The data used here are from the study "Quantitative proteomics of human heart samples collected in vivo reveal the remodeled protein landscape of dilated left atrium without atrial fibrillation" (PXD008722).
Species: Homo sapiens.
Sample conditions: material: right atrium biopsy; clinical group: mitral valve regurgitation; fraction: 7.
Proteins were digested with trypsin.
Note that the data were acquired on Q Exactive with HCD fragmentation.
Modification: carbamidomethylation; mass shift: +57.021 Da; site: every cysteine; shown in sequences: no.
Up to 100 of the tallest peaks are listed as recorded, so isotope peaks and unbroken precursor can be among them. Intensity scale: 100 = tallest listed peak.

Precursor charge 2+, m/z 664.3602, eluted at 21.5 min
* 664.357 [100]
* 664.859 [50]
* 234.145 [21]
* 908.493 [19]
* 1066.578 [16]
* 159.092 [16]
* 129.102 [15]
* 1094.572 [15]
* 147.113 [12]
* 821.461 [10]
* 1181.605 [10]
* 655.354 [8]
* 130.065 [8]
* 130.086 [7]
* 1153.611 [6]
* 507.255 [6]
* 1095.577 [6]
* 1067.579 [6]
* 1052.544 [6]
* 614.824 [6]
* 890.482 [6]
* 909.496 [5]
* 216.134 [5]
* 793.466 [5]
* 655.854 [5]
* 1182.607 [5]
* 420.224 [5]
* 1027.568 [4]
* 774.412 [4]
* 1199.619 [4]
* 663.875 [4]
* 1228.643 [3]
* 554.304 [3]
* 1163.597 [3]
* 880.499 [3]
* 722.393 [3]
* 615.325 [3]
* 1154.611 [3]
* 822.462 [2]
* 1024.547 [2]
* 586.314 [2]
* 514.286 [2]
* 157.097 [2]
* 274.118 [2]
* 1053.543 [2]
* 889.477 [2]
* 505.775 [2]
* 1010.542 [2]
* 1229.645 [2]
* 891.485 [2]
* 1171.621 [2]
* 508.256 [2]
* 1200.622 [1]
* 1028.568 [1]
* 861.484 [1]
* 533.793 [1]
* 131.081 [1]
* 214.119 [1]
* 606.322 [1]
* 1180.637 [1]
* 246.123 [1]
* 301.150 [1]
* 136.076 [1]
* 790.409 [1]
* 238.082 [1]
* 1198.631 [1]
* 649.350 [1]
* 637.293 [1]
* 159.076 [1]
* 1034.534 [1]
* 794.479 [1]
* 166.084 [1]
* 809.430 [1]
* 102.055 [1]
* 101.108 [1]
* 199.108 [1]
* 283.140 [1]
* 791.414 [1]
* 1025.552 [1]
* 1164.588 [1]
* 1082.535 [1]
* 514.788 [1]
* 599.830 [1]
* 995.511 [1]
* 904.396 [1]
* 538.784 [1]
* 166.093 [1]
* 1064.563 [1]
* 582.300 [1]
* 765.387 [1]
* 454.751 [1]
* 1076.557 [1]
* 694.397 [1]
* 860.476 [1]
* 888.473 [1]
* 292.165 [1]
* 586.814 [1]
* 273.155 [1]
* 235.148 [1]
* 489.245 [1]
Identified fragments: 147.113 y1 +K; 234.145 y2 +S; 420.224 y3 +W; 507.255 y4 +S; 606.322 y5 +V; 774.412 y7 +PA; 1027.568 y9 +PR; 514.286 y9++; 1171.621 y11 +GS; 586.314 y11++; 1228.643 y12 +G; 614.824 y12++; 157.097 b2 +VG; 214.119 b3 +G; 301.150 b4 +S; 554.304 b6 +PR; 722.393 b8 +PA; 821.461 b9 +V; 908.493 b10 +S; 454.751 b10++; 1094.572 b11 +W; 1181.605 b12 +S; 130.086 y1-NH3; 216.134 y2-H2O; 489.245 y4-H2O; 1010.542 y9-NH3; 505.775 y9-NH3++; 1153.611 y11-H2O; 283.140 b4-H2O; 890.482 b10-H2O; 1076.557 b11-H2O; 538.784 b11-H2O++; 1163.597 b12-H2O; 582.300 b12-H2O++; 129.102 a2; 273.155 a4; 694.397 a8; 793.466 a9; 880.499 a10; 1066.578 a11; 655.354 precursor-H2O++; 664.357 precursor++; 246.123 SW-CO internal; 274.118 SW internal; 101.108 immonium K; 159.092 immonium W; 235.148 y2 M+1; 508.256 y4 M+1; 514.788 y9++ M+1; 586.814 y11++ M+1; 615.325 y12++ M+1; 655.854 precursor-H2O++ M+1; 664.859 precursor++ M+1; 822.462 b9 M+1; 891.485 b10-H2O M+1; 909.496 b10 M+1; 1028.568 y9 M+1; 1067.579 a11 M+1; 1095.577 b11 M+1; 1154.611 y11-H2O M+1; 1182.607 b12 M+1; 1229.645 y12 M+1
First choice: VGGSPRPAVSWSK (99%)
PTMs: none | Calculated mass: 1326.7044 Da | Precursor mass error: +1.1 ppm | Intensity explained: 88% | Bond coverage: 10 of 12 | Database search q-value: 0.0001